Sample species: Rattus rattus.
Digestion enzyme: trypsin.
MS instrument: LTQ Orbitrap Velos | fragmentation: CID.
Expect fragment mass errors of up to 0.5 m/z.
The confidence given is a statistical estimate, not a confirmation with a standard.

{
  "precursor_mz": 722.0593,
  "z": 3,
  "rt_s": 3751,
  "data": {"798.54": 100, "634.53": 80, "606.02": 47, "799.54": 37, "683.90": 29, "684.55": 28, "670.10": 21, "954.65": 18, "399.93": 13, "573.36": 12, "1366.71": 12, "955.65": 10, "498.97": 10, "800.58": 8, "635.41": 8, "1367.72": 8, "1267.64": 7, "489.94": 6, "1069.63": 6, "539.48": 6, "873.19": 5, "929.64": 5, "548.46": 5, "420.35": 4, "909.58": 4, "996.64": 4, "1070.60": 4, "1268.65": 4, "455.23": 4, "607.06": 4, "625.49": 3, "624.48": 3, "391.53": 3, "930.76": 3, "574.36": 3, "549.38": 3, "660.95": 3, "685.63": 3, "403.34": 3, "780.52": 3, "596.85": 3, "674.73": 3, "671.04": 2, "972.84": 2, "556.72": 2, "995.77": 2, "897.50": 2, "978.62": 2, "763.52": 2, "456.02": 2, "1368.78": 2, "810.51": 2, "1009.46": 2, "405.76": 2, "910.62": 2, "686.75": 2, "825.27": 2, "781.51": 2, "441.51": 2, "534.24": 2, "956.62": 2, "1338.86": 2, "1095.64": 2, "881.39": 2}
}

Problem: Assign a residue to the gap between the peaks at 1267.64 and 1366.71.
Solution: Measured gap 99.07 versus residue mass 99.07: a match to valine (V).

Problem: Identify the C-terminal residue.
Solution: Arginine, written R.

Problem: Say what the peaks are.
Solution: 403.34 = y3, 573.36 = y5, 798.54 = y7, 399.93 = y7²⁺, 897.50 = y8, 954.65 = y9, 1069.63 = y10, 420.35 = b1, 810.51 = b4, 405.76 = b4²⁺, 909.58 = b5, 996.64 = b6, 498.97 = b6²⁺, 1095.64 = b7, 606.02 = b8²⁺, 1267.64 = b9, 634.53 = b9²⁺, 1366.71 = b10, 683.90 = b10²⁺, 995.77 = b16²⁺, 780.52 = y7-H2O, 978.62 = b6-H2O, 574.36 = y5+i, 799.54 = y7+i, 910.62 = b5+i, 955.65 = y9+i, 1070.60 = y10+i, 1268.65 = b9+i, 1367.72 = b10+i

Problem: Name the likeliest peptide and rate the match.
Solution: [iTRAQ8plex]-DRAYVSVDGVPQGILDR (prob. 99%)

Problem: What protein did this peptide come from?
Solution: Beta-galactosidase (Glb1, A6I3N5, Rattus norvegicus), residues 443 to 459.